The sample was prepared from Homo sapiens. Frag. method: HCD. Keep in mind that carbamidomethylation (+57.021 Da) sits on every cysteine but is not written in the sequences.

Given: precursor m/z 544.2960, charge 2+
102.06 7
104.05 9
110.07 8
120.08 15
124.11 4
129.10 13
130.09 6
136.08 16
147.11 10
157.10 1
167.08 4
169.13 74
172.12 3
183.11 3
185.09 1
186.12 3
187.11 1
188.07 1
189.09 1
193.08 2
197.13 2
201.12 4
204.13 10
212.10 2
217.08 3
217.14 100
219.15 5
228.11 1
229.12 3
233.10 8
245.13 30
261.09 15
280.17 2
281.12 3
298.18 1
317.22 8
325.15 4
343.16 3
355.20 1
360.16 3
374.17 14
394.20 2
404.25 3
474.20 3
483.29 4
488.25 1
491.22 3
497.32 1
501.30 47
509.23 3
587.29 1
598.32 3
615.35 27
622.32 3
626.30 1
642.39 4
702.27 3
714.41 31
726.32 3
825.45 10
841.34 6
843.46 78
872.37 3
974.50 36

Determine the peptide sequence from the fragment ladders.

Precursor m/z 544.2960 at 2+ works out to 1086.577 Da neutral mass.

y ions read from the C-terminal end; the starting point is water plus a proton (19.018):
y1 147.11: +128.09 = K
y2 204.13: +57.02 = G
y3 317.22: +113.09 = L/I
y4 404.25: +87.03 = S
y5 501.30: +97.05 = P
y6 615.35: +114.05 = N
y7 714.41: +99.06 = V
y8 843.46: +129.05 = E
y9 974.50: +131.04 = M
From the last y ion up to MH+: 113.08 = L/I

b series, reading in from the N-terminus, initial value a proton (1.007):
b2 245.13: +244.12 = a gap that could be F + P, or L/I + M
b3 374.17: +129.04 = E
b5 587.29: +213.12 = a gap that could be G + R, or N + V

The matched peptide is IMEVNPSLGK, calculated mass 1086.574 Da. The ladders do not distinguish L from I.

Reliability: almost certain
Identified fragments: 217.14 is a2; 843.46 is y8; 501.30 is y5; 974.50 is y9; 714.41 is y7; 245.13 is b2; 615.35 is y6; 261.09 is internal ME; 374.17 is b3; 129.10 is y1-H2O; 825.45 is y8-H2O; 204.13 is y2; 147.11 is y1; 104.05 is immonium M; 317.22 is y3; 233.10 is internal ME-CO; 102.06 is immonium E; 130.09 is y1-NH3; 483.29 is y5-H2O; 201.12 is internal SL; 325.15 is internal EVN-H2O; 167.08 is internal PS-H2O; 474.20 is internal MEVN; 343.16 is internal EVN; 183.11 is internal SL-H2O; 404.25 is y4; 598.32 is y6-NH3; 360.16 is internal MEV; 186.12 is y2-H2O; 229.12 is internal EV; 212.10 is internal NP; 280.17 is internal PSL-H2O; 187.11 is y2-NH3; 298.18 is internal PSL; 185.09 is internal PS; 157.10 is internal PS-CO; 355.20 is internal PSLG; 587.29 is b5